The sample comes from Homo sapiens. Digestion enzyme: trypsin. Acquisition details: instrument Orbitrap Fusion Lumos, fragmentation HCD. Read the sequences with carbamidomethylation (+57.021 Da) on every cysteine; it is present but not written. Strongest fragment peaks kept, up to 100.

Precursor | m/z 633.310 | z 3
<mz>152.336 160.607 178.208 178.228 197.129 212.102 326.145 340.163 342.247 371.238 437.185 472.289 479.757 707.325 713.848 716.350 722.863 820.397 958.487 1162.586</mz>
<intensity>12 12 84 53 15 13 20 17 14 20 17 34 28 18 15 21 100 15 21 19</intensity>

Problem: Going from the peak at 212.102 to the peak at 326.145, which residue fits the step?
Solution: The gap is 114.043, which matches asparagine (N), residue mass 114.043.

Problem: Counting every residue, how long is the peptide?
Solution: Length: 17 residues.

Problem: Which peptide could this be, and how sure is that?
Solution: GGPNQPGQGFK[GG]EDTPVR [0.99]

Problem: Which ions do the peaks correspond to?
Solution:
- 371.24: y3 +PVR
- 472.29: y4 +T
- 716.35: y6 +ED
- 958.49: y7 +K[GG]
- 479.76: y7(2+)
- 1162.59: y9 +GF
- 722.86: y12(2+) +PGQ
- 212.10: b3 +GGP
- 326.15: b4 +N
- 713.85: y12-18(2+)
- 437.19: b5-17
- 197.13: int. PV
- 340.16: int. PNQ

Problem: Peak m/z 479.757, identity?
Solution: m/z 479.757 is due to y7(2+), that is, the last 7 residues (KEDTPVR), charge 2+.

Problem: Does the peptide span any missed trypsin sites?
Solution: Zero missed sites.

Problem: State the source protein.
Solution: Transcription elongation factor A protein-like 8 (TCEAL8, Q8IYN2), residues 52 to 68.